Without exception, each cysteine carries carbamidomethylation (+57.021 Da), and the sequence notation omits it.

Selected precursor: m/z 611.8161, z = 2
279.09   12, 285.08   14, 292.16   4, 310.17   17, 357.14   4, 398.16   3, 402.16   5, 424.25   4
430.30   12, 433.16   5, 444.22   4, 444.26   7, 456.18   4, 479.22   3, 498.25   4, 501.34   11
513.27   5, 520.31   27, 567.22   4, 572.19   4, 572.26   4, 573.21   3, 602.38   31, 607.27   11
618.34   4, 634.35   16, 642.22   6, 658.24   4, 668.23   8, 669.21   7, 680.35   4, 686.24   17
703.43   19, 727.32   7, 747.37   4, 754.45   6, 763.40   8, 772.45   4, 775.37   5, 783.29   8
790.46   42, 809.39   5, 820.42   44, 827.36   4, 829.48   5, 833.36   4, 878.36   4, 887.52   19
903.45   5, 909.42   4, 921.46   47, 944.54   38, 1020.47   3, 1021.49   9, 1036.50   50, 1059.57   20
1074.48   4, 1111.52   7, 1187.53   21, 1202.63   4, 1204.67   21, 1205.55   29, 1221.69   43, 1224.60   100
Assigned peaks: 279.09 [b2], 357.14 [internal-DGPS], 430.30 [y4], 444.26 [y9++], 501.34 [y5], 602.38 [y6], 703.43 [y7], 772.45 [y8-H2O], 790.46 [y8], 887.52 [y9], 944.54 [y10], 1059.57 [y11]
First choice: YDGPSTTAGLLK 0.99
PTMs: none; Monoisotopic mass: 1221.6241 Da; Precursor error: -5.3 ppm; Explained intensity: 26%; Bond coverage: 8 of 11; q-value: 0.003; Neutral mass: 1221.618 Da

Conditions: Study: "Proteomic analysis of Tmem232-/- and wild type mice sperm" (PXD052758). The sample was prepared from Mus musculus. Experimental condition: material: sperm from caudal epididymis; time: 8 weeks old; multiplexed genotypes: Tmem232 knockout and wild type. Digested with trypsin. Instrument = timsTOF Pro. Where isotope peaks gave a fragment's charge, it was converted to its singly charged m/z.